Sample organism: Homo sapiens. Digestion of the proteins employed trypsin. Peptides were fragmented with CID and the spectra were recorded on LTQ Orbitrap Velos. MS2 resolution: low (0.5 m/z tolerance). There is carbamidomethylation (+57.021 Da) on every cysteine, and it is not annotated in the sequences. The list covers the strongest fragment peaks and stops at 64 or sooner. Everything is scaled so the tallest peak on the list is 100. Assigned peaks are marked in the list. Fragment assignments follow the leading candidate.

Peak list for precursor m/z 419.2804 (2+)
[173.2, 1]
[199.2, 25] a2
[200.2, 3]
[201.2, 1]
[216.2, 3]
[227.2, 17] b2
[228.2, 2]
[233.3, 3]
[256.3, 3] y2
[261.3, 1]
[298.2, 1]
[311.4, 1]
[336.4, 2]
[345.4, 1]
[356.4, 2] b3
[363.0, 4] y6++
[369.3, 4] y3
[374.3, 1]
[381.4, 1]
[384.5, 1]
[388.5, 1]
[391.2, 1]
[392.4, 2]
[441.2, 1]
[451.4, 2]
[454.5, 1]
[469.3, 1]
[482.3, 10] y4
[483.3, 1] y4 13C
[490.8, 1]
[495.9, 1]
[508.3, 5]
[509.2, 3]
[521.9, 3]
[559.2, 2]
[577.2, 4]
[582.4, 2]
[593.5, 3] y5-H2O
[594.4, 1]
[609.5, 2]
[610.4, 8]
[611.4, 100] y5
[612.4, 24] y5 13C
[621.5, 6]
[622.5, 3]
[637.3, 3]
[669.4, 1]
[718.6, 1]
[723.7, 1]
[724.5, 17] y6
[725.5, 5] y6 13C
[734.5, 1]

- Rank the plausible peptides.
  LLELLTK[Label:13C(6)15N(2)]
P(correct): 0.98

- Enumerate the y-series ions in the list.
  y2, y3, y4, y5 and y6.

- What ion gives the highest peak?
  The ion y5 accounts for m/z 611.4: the last 5 residues (ELLTK), charge 1+.

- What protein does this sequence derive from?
  Myeloid differentiation primary response protein MyD88 (MYD88, Q99836), residues 89 to 95 (other genes whose proteins hold it: 1).